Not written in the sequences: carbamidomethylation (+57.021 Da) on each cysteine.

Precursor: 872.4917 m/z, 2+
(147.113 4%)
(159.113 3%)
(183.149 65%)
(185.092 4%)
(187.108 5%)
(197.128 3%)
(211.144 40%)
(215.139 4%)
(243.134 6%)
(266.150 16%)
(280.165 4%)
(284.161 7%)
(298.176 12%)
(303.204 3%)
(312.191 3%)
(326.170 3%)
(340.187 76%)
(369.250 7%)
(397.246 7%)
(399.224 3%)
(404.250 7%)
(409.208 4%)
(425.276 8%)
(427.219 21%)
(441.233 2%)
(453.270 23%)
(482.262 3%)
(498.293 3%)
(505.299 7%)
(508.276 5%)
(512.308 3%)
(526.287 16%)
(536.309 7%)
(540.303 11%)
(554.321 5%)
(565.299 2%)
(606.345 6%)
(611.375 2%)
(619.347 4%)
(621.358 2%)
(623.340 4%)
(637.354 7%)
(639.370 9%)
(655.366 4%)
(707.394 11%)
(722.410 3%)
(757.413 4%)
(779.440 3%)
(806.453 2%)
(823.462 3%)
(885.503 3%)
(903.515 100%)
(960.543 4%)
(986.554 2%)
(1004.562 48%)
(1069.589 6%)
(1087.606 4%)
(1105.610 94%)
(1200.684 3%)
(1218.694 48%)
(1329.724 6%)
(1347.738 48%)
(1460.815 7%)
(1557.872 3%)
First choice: VSPIEITTPVTTTTGVK (very high, 99%)
Modified residues: none; Molecular formula: C77H134N18O27; Calculated mass: 1742.9666 Da; Error: +1.3 ppm; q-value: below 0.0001
Assignments: 147.113 = y1; 159.113 = a2; 183.149 = internal PI-CO; 185.092 = internal SP; 187.108 = b2; 197.128 = internal PV; 211.144 = internal PI; 215.139 = internal IT; 243.134 = internal IE; 266.150 = b3-H2O; 280.165 = internal SPI-H2O; 284.161 = b3; 298.176 = internal SPI; 303.204 = y3; 340.187 = internal PIE; 369.250 = a4; 397.246 = b4; 399.224 = internal TTPV; 404.250 = y4; 427.219 = internal SPIE; 453.270 = internal PIEI; 498.293 = a5; 505.299 = y5; 508.276 = b5-H2O; 526.287 = b5; 554.321 = internal PIEIT; 606.345 = y6; 611.375 = a6; 621.358 = b6-H2O; 639.370 = b6; 655.366 = internal PIEITT; 707.394 = y7; 722.410 = b7-H2O; 779.440 = y15++; 823.462 = b8-H2O; 885.503 = y9-H2O; 903.515 = y9; 986.554 = y10-H2O; 1004.562 = y10; 1087.606 = y11-H2O; 1105.610 = y11; 1200.684 = y12-H2O; 1218.694 = y12; 1329.724 = y13-H2O; 1347.738 = y13; 1460.815 = y14; 1557.872 = y15

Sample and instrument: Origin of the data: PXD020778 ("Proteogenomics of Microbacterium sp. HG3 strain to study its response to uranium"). This sample is of Microbacterium sp. origin. The sample: strain: HG3. Peptides were generated by digestion with trypsin. The spectra were recorded on Q Exactive HF.